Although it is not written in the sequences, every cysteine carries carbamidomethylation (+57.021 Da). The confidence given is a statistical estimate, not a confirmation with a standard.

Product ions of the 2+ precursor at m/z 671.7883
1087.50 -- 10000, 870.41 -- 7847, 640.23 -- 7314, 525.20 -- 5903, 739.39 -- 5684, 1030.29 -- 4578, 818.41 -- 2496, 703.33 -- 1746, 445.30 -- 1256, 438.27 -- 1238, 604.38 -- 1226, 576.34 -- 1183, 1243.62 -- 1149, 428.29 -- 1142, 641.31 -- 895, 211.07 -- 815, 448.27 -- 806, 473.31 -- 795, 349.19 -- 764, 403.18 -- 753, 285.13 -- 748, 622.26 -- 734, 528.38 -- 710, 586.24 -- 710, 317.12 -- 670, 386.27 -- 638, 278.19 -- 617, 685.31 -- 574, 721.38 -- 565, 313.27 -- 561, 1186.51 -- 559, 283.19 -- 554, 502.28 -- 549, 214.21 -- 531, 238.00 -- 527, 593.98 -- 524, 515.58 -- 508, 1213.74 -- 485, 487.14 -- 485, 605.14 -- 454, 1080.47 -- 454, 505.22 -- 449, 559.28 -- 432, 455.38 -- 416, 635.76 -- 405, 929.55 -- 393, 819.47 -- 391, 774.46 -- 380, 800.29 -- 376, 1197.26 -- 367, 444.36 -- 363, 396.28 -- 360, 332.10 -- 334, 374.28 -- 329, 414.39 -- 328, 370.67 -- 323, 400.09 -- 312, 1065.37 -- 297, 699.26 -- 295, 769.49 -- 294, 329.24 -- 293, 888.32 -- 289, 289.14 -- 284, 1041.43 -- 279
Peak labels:
278.19: y2
313.27: b4
438.27: y3
445.30: a5
455.38: b5-H2O
473.31: b5
525.20: y4
576.34: a6
586.24: b6-H2O
593.98: y10^2+
604.38: b6
640.23: y5
641.31: y5 isotope
685.31: b7-H2O
703.33: b7
721.38: y6-H2O
739.39: y6
818.41: b8
819.47: b8 isotope
870.41: y7
1030.29: y8
1065.37: b10
1087.50: y9
1186.51: y10
1243.62: y11
Possible identities:
* VGVGCMVDSCMK [99%]
Modifications: only the fixed ones; Calculated mass: 1341.5549 Da; Precursor error: +5.3 ppm; Explained intensity: 75%; Backbone bonds with an ion: 10 of 11; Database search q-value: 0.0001; Protein match: Alcohol dehydrogenase GroES-like domain family protein (CGC20_18380, A0A3Q8IEG7); Residues: 86-97; Taxon: Leishmania donovani; Measured neutral mass: 1341.562 Da; Order not shown by the fragments: M11-K12

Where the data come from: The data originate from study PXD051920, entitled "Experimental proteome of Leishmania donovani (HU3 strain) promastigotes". The biological material was derived from Leishmania donovani. The peptides come from proteins digested with trypsin. The data come from LTQ Orbitrap Velos. Fragment m/z values are accurate only to about 0.5.